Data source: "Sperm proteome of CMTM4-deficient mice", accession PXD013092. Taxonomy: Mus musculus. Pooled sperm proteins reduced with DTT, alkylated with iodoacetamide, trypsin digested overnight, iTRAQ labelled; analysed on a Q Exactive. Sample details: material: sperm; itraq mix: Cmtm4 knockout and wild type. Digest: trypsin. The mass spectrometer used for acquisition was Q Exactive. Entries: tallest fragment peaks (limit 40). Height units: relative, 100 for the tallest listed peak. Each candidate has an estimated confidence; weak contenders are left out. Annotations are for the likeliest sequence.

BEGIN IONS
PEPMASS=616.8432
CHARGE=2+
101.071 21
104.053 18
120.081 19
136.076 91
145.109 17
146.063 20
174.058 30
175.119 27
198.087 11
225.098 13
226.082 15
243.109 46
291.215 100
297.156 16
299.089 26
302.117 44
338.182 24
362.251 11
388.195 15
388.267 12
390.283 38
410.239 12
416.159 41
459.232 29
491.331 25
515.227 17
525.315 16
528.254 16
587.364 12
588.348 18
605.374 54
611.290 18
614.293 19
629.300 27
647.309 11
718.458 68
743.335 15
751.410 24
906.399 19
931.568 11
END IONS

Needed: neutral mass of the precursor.
1231.672 Da, obtained as 2 × (m/z − 1.00728).

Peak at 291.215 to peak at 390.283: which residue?
Gap 99.068: valine (V), residue mass 99.068.

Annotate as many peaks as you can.
291.215: y1 +K(+144.10)
390.283: y2 +V
491.331: y3 +T
605.374: y4 +N
718.458: y5 +I
931.568: y7 +NV
174.058: b1 +(+42.01)-M
302.117: b2 +Q
416.159: b3 +N
515.227: b4 +V
587.364: y4-18
588.348: y4-17
611.290: b5-17
146.063: a1
243.109: internal QN
101.071: imm Q
104.053: imm M
145.109: cleaved tag

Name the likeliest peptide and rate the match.
(+42.01)-MQNVINTVK(+144.10) (confidence 99%)

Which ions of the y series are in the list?
y1, y2, y3, y4, y5 and y7.